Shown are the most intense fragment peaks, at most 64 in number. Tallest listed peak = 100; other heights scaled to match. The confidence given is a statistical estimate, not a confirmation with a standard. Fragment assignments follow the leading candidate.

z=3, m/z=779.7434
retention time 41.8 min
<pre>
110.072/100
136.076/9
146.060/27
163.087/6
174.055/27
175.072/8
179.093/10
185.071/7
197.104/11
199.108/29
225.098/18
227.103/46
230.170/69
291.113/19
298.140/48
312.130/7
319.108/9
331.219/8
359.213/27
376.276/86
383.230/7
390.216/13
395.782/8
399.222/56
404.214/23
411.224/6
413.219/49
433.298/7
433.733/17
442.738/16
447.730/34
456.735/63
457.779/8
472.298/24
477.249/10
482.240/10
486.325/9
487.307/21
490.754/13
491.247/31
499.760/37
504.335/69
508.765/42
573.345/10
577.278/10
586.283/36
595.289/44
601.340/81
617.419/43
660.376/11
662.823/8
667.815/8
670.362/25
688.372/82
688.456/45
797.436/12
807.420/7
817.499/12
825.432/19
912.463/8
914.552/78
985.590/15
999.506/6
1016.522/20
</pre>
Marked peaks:
110.072	imm H
136.076	imm Y
175.072	int SS
197.104	int SH-CO
199.108	int PE-CO
225.098	int SH
227.103	int PE
230.170	tag ion
298.140	int APE
312.130	int SHS
331.219	a1
359.213	b1
376.276	y1
404.214	b5-H2O²⁺
411.224	int PEAL
413.219	b5²⁺
447.730	b6-H2O²⁺
456.735	b6²⁺
457.779	y6²⁺
472.298	b2
486.325	y2-H2O
487.307	y2-NH3
491.247	b7-H2O²⁺
504.335	y2
573.345	a3
586.283	b8-H2O²⁺
595.289	b8²⁺
601.340	b3
617.419	y3
660.376	a4
667.815	b9-H2O²⁺
670.362	b4-H2O
688.372	b4
688.456	y4
797.436	a5
807.420	b5-H2O
817.499	y5
825.432	b5
912.463	b6
914.552	y6
985.590	y7
Proposed peptides:
1. [+229.1629]-ELESHSSW[+3.9949]YAPEALQK[+229.1629]: highly likely
Chemical formula: C99[13C]8H163N23[15N]2O33 | Intensity explained: 78% | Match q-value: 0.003 | Protein match: Stromal interaction molecule 1 (Stim1, P70302) | Protein positions: 334-349 | Protein's organism: Mus musculus | Neutral mass: 2336.208 Da | Order not fixed by the main ion series: S7-W8

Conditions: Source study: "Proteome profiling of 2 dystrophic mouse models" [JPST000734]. Source organism: Mus musculus. Experimental condition: strain: C57BL/6 background; material: tibialis anterior muscle; health: mixed: healthy and Duchenne muscular dystrophy models; time: 16 weeks of age; multiplexed genotypes: wild type, mdx, mdx52 (3 mice each); fraction: IEF fraction 60. Peptides were produced with trypsin as the protease. MS instrument: Q Exactive | fragmentation: HCD.